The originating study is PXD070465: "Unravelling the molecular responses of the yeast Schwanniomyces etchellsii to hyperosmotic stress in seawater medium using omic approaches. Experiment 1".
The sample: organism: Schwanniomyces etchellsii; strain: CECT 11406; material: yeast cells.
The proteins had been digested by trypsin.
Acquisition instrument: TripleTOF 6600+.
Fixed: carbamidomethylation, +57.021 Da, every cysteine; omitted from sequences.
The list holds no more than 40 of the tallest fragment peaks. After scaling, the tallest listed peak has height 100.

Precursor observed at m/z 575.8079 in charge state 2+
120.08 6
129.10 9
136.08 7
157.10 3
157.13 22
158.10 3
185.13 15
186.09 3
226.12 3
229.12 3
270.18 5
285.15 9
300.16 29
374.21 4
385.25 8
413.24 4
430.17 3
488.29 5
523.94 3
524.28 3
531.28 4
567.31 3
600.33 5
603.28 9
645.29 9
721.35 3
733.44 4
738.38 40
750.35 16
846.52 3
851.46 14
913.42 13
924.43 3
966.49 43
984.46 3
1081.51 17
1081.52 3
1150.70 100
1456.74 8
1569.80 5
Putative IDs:
1. ALDLYSGGINK - 90%
Formula: C51H83N13O17; Theoretical neutral mass: 1149.6030 Da; Intensity explained: 46%; Precursor neutral mass: 1149.601 Da; Stretches of unproven order: A1-L2, Y5-S6, G7-K11
Assignments:
* 129.10 = y1-18
* 136.08 = immonium Y
* 157.13 = a2
* 185.13 = b2
* 229.12 = LD internal
* 300.16 = b3
* 385.25 = a4
* 413.24 = b4
* 488.29 = y5
* 531.28 = y10-18(2+)
* 721.35 = y7-17
* 738.38 = y7
* 851.46 = y8
* 966.49 = y9
Likely co-fragmented peptide: NAVVTCPAYFNDAQR, 3+, precursor 575.94. Ions: b2 186.09, b3 285.15, y5 603.28, y6 750.35, y7 913.42, y9 1081.51